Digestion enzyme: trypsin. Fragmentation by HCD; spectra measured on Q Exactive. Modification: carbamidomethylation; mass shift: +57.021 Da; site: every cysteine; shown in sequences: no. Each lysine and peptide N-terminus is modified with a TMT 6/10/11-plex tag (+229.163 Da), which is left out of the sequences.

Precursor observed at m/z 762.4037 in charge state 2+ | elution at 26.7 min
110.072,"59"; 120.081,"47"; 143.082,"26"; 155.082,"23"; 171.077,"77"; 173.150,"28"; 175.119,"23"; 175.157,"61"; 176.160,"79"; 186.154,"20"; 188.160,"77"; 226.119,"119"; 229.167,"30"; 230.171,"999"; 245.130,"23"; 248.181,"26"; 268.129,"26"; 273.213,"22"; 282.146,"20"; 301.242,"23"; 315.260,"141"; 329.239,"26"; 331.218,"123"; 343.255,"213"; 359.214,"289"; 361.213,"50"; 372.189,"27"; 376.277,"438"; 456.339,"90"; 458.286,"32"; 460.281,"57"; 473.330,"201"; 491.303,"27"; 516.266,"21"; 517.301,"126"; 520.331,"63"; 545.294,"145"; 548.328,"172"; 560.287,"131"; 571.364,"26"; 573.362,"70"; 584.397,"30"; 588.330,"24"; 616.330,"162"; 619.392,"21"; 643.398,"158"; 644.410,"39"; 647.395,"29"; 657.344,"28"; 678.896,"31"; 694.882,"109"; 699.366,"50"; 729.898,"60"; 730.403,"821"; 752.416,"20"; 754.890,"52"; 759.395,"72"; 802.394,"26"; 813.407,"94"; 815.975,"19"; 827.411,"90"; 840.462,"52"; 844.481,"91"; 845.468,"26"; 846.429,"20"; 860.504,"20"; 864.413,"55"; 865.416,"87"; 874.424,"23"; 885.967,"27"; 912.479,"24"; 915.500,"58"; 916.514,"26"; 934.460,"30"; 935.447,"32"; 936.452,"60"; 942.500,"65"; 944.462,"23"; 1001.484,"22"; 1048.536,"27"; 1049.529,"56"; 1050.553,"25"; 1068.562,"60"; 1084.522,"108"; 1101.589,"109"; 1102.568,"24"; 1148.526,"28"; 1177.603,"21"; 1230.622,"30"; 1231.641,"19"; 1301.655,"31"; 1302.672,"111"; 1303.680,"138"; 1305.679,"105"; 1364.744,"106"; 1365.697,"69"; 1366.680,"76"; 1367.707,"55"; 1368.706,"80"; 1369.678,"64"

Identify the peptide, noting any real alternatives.
EWAM(ox)NVGDK - 99%

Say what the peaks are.
376.277 [y1 +K] | 491.303 [y2 +D] | 548.328 [y3 +G] | 647.395 [y4 +V] | 359.214 [b1 +E] | 545.294 [b2 +W] | 616.330 [b3 +A] | 1148.526 [b8] | 844.481 [y6-CH4SO] | 1101.589 [y8-CH4SO] | 699.366 [b4-CH4SO] | 813.407 [b5-CH4SO] | 912.479 [b6-CH4SO] | 331.218 [a1] | 517.301 [a2] | 730.403 [prec-CH4SO^2+] | 230.171 [whole tag]

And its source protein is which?
Catechol O-methyltransferase (COMT, P21964), residues 87 to 95.

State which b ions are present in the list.
b1, b2, b3 and b8.

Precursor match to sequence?
Error +4.8 ppm vs. calculated m/z 762.4001.

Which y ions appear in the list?
y1, y2, y3 and y4.